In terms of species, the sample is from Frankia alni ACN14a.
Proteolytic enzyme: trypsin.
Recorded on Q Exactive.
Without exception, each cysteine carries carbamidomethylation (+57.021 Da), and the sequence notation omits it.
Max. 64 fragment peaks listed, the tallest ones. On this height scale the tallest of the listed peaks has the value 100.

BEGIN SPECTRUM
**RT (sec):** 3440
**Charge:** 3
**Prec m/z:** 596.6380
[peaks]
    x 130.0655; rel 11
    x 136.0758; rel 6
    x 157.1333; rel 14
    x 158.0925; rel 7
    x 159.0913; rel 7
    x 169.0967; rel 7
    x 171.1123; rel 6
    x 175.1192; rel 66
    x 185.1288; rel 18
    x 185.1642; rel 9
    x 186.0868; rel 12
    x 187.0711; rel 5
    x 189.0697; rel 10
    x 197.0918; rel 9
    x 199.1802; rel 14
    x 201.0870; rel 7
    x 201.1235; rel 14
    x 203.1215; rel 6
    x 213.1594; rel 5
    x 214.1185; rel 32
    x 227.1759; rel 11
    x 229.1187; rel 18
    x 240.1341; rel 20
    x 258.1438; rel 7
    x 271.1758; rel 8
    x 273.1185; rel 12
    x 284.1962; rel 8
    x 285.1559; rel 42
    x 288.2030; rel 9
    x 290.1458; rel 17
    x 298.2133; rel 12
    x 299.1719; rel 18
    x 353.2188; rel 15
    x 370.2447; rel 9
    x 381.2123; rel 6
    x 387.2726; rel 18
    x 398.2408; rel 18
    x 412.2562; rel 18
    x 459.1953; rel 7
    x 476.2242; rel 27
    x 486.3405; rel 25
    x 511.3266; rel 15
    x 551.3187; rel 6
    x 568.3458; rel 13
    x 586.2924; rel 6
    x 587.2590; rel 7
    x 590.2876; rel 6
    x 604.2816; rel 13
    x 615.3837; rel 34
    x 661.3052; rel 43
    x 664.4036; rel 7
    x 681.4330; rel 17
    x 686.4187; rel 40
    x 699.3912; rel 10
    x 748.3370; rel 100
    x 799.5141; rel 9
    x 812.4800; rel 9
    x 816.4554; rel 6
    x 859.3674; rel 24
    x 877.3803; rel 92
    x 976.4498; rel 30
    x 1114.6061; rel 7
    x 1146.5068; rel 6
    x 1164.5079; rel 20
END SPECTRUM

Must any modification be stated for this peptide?
Negative.

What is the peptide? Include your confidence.
1. VNAILIGMVESGQWDR (fairly high)

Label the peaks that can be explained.
y1 = 175.1192, y2 = 290.1458, y3 = 476.2242, y4 = 604.2816, y5 = 661.3052, y6 = 748.3370, y7 = 877.3803, y8 = 976.4498, y10 = 1164.5079, b2 = 214.1185, b3 = 285.1559, b4 = 398.2408, b5 = 511.3266, b7 = 681.4330, y1-NH3 = 158.0925, y2-NH3 = 273.1185, y3-NH3 = 459.1953, y4-NH3 = 587.2590, y7-H2O = 859.3674, y10-H2O = 1146.5068, b2-NH3 = 197.0918, b4-NH3 = 381.2123, b7-NH3 = 664.4036, a4 = 370.2447, int AI-CO = 157.1333, int IG = 171.1123, int AI = 185.1288, int NA = 186.0868, int GM = 189.0697, int IL-CO = 199.1802, int VE-CO = 201.1235, int IL = 227.1759, int VE = 229.1187, int LIG = 284.1962, int AIL = 298.2133, int NAI = 299.1719, int NAIL = 412.2562, W immonium = 159.0913
Likely interfering peptide: GSLVNTTGEELAEVVLR, charge 3, m/z 596.32; its peaks: b3 = 258.1438, y2 = 288.2030, y3 = 387.2726, y4 = 486.3405, y5 = 615.3837, y6 = 686.4187, y10 = 1114.6061